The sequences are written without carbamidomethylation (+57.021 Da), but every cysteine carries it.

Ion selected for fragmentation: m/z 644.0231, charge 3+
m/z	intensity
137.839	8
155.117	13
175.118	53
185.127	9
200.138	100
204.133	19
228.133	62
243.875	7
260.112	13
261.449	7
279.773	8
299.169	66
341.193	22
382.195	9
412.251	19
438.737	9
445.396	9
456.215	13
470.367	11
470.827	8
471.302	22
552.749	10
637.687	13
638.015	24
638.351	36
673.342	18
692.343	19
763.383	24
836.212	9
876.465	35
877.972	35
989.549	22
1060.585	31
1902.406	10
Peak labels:
y2: 204.13
y3: 341.19
y7^2+: 382.20
y8^2+: 438.74
y4: 456.22
parent-H2O^3+: 638.02
parent-NH3^3+: 638.35
y6: 692.34
y7: 763.38
y8: 876.47
y9: 989.55
y10: 1060.59
Rank 1: RTDIRN(deam)IAIIAHVDHGK
Assignment confidence: 0.75
Could also be: RTDIRNIAIIAHVDHGK with an M+1 precursor (0.15)

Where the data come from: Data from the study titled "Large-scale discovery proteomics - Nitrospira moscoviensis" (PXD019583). The analysed material came from Nitrospira moscoviensis. Sample details: run type: fraction series; strain: M-1; genome: NZ_CP011801.1; material: cells; medium: NOB mineral salts medium with nitrite; setting: membrane bioreactor, steady state; extract: soluble protein fraction, high pH reversed-phase fractionated; fraction: high pH fraction 4. Protease: trypsin. Mass spectrometer: Q Exactive.